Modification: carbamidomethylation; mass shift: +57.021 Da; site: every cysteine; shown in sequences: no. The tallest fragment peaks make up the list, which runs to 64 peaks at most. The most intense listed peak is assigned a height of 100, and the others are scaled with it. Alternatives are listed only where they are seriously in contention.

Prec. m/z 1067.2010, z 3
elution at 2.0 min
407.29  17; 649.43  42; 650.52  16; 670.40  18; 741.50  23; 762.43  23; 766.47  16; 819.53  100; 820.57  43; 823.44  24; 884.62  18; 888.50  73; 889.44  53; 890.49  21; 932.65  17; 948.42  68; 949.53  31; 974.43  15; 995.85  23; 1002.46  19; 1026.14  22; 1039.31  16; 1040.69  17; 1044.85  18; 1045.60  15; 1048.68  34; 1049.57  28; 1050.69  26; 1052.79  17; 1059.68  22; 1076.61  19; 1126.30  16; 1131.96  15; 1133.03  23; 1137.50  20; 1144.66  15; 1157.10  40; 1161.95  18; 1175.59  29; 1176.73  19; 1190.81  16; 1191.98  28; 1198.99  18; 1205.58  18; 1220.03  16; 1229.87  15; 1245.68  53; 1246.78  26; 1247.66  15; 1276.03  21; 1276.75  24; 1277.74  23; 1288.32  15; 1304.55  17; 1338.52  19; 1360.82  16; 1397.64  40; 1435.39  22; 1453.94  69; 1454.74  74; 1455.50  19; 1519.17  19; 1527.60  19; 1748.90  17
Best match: LFAPLQAM(ox)PFIDGTEVDYVQEGLNQLFK - 99%
Modified residues: oxidation on M8; Theoretical neutral mass: 3198.5947 Da; Bonds covered: 14 of 27; Precursor neutral mass: 3198.581 Da
Marked peaks:
- y3, 407.29
- y5, 649.43
- y6, 762.43
- y7, 819.53
- y8, 948.42
- y9, 1076.61
- y10, 1175.59
- b6, 670.40
- b7, 741.50
- b8, 888.50
- b11, 1245.68
- b12, 1360.82
- b23++, 1276.03
- b25++, 1397.64
- b26++, 1453.94
- b27++, 1527.60
- y9-NH3, 1059.68
- y5 iso1, 650.52
- y7 iso1, 820.57
- b8 iso1, 889.44
- y8 iso1, 949.53
- y10 iso1, 1176.73
- b11 iso1, 1246.78

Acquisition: Enzymatic digestion was performed using trypsin. Instrument = LTQ Orbitrap Velos. Fragment m/z values are accurate only to about 0.5.